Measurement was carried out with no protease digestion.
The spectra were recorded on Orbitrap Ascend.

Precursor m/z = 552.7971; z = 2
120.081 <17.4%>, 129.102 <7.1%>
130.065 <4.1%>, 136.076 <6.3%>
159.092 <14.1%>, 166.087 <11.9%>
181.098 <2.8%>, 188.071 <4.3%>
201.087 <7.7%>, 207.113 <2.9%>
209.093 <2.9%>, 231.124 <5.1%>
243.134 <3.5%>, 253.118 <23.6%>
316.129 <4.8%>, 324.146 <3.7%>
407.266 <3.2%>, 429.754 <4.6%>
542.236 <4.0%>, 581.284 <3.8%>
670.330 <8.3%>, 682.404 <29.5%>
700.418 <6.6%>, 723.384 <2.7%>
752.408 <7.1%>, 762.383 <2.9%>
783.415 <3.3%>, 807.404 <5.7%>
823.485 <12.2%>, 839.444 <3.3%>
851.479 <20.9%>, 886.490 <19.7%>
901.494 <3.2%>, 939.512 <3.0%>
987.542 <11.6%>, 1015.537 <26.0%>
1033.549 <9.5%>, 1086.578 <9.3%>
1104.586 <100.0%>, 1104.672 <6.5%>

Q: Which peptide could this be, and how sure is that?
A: (-17.03)-QPLLKHWEA
Conf.: confident, 99%

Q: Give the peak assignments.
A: [(159.092, "imm. W"), (181.098, "a2"), (201.087, "y2-H2O"), (209.093, "b2"), (542.236, "y4"), (581.284, "KHWE internal"), (670.330, "y5"), (682.404, "b6-H2O"), (700.418, "b6"), (783.415, "y6"), (886.490, "b7"), (987.542, "a8"), (1015.537, "b8"), (1104.586, "p")]

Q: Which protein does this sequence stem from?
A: HLA class II histocompatibility antigen, DP alpha 1 chain (HLA-DPA1, P20036), residues 203 to 211.

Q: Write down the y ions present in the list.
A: y4, y5 and y6.